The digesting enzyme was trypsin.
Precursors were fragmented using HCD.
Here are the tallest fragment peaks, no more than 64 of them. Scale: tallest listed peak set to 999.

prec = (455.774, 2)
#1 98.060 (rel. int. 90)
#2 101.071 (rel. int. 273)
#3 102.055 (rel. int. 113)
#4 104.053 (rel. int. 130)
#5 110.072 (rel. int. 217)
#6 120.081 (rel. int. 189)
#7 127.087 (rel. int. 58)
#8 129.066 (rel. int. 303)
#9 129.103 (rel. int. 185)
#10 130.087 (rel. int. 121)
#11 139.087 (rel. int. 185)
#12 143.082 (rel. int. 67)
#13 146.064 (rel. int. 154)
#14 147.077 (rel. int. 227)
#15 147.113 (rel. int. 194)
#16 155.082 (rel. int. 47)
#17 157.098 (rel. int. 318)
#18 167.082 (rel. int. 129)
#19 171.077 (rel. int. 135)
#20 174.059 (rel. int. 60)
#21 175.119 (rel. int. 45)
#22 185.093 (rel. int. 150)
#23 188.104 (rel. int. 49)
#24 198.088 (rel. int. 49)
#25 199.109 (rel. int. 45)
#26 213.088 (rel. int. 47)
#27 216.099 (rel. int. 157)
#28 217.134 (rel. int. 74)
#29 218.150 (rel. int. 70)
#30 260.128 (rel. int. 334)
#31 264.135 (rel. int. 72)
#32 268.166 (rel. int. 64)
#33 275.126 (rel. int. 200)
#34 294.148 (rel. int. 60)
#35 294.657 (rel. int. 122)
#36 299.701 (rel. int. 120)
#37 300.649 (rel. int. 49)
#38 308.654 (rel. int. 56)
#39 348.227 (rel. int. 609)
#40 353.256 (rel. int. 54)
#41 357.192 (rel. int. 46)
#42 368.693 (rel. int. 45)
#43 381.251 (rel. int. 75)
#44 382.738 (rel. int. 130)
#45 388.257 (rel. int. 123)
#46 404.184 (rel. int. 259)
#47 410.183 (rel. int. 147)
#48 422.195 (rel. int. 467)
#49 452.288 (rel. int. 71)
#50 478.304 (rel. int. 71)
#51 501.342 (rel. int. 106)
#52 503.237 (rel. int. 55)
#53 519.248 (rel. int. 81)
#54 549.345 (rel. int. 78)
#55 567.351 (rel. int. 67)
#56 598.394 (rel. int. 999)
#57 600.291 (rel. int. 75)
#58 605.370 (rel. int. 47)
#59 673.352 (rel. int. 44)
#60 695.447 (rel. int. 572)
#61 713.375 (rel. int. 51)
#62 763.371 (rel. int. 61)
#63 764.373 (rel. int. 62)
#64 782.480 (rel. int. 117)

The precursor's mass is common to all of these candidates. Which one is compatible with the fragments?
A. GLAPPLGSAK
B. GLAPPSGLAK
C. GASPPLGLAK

(C)
Tally of matched b and y ions: 3 for A, 3 for B and 11 for C.

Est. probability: 0.99
Annotated peaks: 147.11 (y1), 218.15 (y2), 388.26 (y4), 501.34 (y5), 598.39 (y6), 299.70 (y6^2+), 695.45 (y7), 348.23 (y7^2+), 782.48 (y8), 129.07 (b2), 216.10 (b3), 129.10 (y1-H2O), 130.09 (y1-NH3), 382.74 (y8-H2O^2+), 198.09 (b3-H2O), 101.07 (a2), 188.10 (a3), 157.10 (internal SP-CO), 167.08 (internal SP-H2O), 185.09 (internal SP), 268.17 (internal PLG), 381.25 (internal PLGL), 452.29 (internal PLGLA), 478.30 (internal PPLGL), 549.35 (internal PPLGLA)